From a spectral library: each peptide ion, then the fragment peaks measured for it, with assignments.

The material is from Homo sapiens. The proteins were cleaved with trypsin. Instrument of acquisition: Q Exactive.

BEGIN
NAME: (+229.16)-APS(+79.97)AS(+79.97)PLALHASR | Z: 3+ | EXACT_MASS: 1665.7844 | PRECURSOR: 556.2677
idx,Ion m/z,Int.,label
1,110.071,100,Imm-H
2,158.092,7,y1-NH3
3,167.081,34,
4,175.118,23,y1
5,176.159,9,
6,179.092,6,
7,181.108,7,
8,183.149,10,
9,188.159,5,
10,195.076,6,
11,209.103,20,
12,210.123,5,
13,223.155,8,
14,225.097,10,
15,230.170,51,intact tag
16,235.627,21,y4 2+
17,247.176,7,
18,248.180,81,
19,251.149,17,
20,255.133,14,
21,255.665,10,
22,262.150,9,y2
23,273.212,17,a1
24,279.144,11,
25,301.206,68,b1
26,304.174,11,
27,307.140,8,
28,322.186,18,int. ALH
29,333.187,28,y3
30,338.200,5,
31,338.702,88,
32,352.699,25,
33,376.197,8,
34,376.275,25,
35,380.112,7,
36,395.244,6,
37,398.259,9,b2
38,415.285,6,
39,425.146,8,
40,453.220,10,y4-NH3
41,462.734,5,
42,467.281,11,b3-H3PO4
43,468.164,8,
44,470.246,36,y4
45,487.307,6,
46,505.317,36,
47,507.323,5,
48,510.323,35,
49,513.198,16,
50,538.318,7,b4-H3PO4
51,583.330,29,y5
52,607.338,35,
53,613.338,5,
54,618.401,33,
55,625.350,8,
56,654.366,49,y6
57,705.314,9,b5-H3PO4
58,728.364,25,
59,767.450,19,y7
60,787.399,6,
61,797.386,7,
62,815.395,12,
63,864.505,6,y8
64,888.509,6,
END
Confidence in the match: 99%

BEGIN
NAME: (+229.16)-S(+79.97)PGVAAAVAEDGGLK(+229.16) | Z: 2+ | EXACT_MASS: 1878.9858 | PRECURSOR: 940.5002
idx,Ion m/z,Int.,label
1,110.071,14,
2,136.075,6,
3,141.102,8,
4,155.081,6,
5,167.081,11,
6,169.097,9,
7,175.119,9,
8,175.156,24,
9,176.159,37,
10,188.159,17,
11,230.170,100,intact tag
12,248.180,19,
13,254.149,5,int. PGV
14,273.211,6,
15,278.112,5,
16,284.123,11,
17,289.207,7,
18,299.191,54,
19,301.206,7,
20,317.201,12,
21,359.182,6,
22,369.173,6,a1
23,376.274,36,y1
24,377.179,7,
25,397.168,34,b1
26,414.290,9,
27,433.297,10,
28,448.218,8,
29,467.260,9,int. PGVAAA
30,471.276,6,
31,489.358,6,y2
32,501.322,6,
33,519.255,9,
34,524.337,9,
35,532.365,6,
36,542.348,8,
37,546.378,9,y3
38,570.344,7,
39,603.401,58,y4
40,620.312,9,
41,622.315,11,a4
42,629.380,14,
43,641.380,6,
44,650.310,11,b4
45,694.405,7,b6-H3PO4
46,712.416,15,
47,718.429,11,y5
48,721.346,5,b5
49,730.427,16,
50,783.456,7,
51,829.499,8,
52,832.389,7,
53,847.468,9,y6
54,882.518,6,
55,891.507,10,p-H3PO4 2+
56,900.516,16,
57,918.505,23,y7
58,1017.573,9,y8
59,1088.613,10,y9
60,1140.546,6,
61,1141.533,6,
62,1159.648,8,y10
63,1230.685,10,y11
64,1483.824,8,y14
END
Confidence in the match: 99%

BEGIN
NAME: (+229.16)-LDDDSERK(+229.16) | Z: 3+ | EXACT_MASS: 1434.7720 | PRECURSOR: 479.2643
idx,Ion m/z,Int.,label
1,110.071,23,
2,115.087,6,
3,141.102,6,
4,158.092,4,
5,169.097,5,
6,175.119,10,
7,176.159,7,
8,188.160,13,
9,189.086,4,
10,197.128,4,
11,221.103,4,
12,230.170,100,intact tag
13,248.181,5,
14,249.098,4,
15,266.692,4,y2 2+
16,301.207,4,
17,313.244,3,
18,315.259,7,a1
19,321.200,5,
20,331.217,7,
21,343.254,7,b1
22,359.212,11,
23,374.729,17,y4 2+
24,376.275,42,y1
25,391.193,13,
26,416.233,20,
27,432.241,9,y5 2+
28,458.281,16,b2
29,460.260,5,
30,473.329,3,
31,487.307,6,
32,489.756,4,y6 2+
33,501.323,3,
34,504.334,19,
35,506.220,5,
36,515.350,9,y2-NH3
37,517.280,13,
38,537.822,3,
39,539.764,11,
40,545.275,20,
41,551.819,3,
42,573.307,22,b3
43,590.327,5,
44,591.324,10,
45,616.350,4,
46,631.318,5,
47,639.329,3,
48,639.829,7,
49,641.393,10,
50,644.392,4,y3-NH3
51,646.322,6,
52,673.336,3,
53,674.324,7,
54,688.333,28,b4
55,691.344,3,
56,705.354,4,
57,706.354,4,
58,775.369,4,b5
59,800.448,3,
60,920.393,3,
61,921.388,5,
62,1104.505,3,
63,1119.528,5,
64,1121.526,8,
END
Confidence in the match: 99%